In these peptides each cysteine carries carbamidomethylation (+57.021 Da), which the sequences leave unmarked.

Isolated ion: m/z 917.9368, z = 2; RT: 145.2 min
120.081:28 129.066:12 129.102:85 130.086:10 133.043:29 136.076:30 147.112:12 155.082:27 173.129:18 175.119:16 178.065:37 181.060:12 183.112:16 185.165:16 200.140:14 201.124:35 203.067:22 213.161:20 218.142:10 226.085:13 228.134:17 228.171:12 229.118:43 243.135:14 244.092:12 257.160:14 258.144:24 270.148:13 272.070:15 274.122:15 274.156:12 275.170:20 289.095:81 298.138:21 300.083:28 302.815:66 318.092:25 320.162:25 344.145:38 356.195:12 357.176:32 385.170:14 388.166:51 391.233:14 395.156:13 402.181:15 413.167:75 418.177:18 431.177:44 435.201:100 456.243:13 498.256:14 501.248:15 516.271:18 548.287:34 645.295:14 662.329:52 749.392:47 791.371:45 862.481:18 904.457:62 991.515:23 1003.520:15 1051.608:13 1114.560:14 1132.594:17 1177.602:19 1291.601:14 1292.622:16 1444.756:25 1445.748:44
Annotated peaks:
147.11 y1 +K
275.17 y2 +Q
435.20 y3 +C
548.29 y4 +I
662.33 y5 +N
791.37 y6 +E
904.46 y7 +I
1003.52 y8 +V
1291.60 y10 +CQ
229.12 b2 +LD
344.15 b3 +D
431.18 b4 +S
129.10 y1-18
130.09 y1-17
257.16 y2-18
258.14 y2-17
418.18 y3-17
645.30 y5-17
1114.56 y9-17
413.17 b4-18
201.12 a2
300.08 internal DDS-18
318.09 internal DDS
357.18 internal IEN
388.17 internal CQV
402.18 internal ICQ
456.24 internal VIEN
501.25 internal ICQV
133.04 imm(C(cam))
Top candidate: LDDSICQVIENICQK, probability 99%
Modifications: only the fixed ones | Molecular formula: C75H127N21O28S2 | Calculated monoisotopic mass: 1833.8601 Da | Mass error: -0.6 ppm | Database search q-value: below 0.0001 | Protein's organism: Proteus mirabilis | Measured neutral mass: 1833.859 Da

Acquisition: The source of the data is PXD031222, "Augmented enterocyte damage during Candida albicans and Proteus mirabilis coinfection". The study's record names Candida albicans and Proteus mirabilis HI4320. Recorded for this sample: strain: HI4320; medium: KBM cell culture medium; treatment: none (unconditioned medium); time: 5 h. Digestion of the proteins employed trypsin. Spectra from Q Exactive HF.